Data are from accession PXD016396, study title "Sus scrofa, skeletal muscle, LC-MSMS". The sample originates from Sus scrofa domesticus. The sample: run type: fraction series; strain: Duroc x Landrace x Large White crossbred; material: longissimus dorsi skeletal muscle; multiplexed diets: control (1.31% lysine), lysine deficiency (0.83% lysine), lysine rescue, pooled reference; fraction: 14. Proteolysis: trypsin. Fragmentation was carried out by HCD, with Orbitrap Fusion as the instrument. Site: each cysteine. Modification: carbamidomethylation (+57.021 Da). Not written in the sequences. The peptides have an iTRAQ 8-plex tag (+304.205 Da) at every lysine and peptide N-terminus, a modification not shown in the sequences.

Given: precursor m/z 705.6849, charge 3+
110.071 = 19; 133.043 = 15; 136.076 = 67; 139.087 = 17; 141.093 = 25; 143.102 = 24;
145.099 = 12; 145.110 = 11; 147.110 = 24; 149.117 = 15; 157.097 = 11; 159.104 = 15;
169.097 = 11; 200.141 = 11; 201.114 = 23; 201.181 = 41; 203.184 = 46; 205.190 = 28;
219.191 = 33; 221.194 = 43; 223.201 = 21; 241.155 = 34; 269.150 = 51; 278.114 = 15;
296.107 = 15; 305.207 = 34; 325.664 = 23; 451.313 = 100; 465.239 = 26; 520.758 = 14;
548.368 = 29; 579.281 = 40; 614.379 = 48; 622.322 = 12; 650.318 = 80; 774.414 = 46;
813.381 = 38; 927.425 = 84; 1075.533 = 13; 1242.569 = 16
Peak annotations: 451.313 y1 +K | 614.379 y2 +Y | 774.414 y3 +C | 1075.533 y6 +SDV | 465.239 b1 +C | 579.281 b2 +N | 650.318 b3 +A | 813.381 b4 +Y | 927.425 b5 +N | 1242.569 b8 +ISD | 622.322 a3 | 278.114 YN internal | 133.043 imm(C(cam)) | 136.076 imm(Y)
What it could be:
  CNAYNISDVCYK - 99%
Formula: C77[13C]14H143N23[15N]2O28S2; Monoisotopic mass: 2114.0386 Da; Intensity explained: 49%; Residues whose order the peaks leave open: S7-D8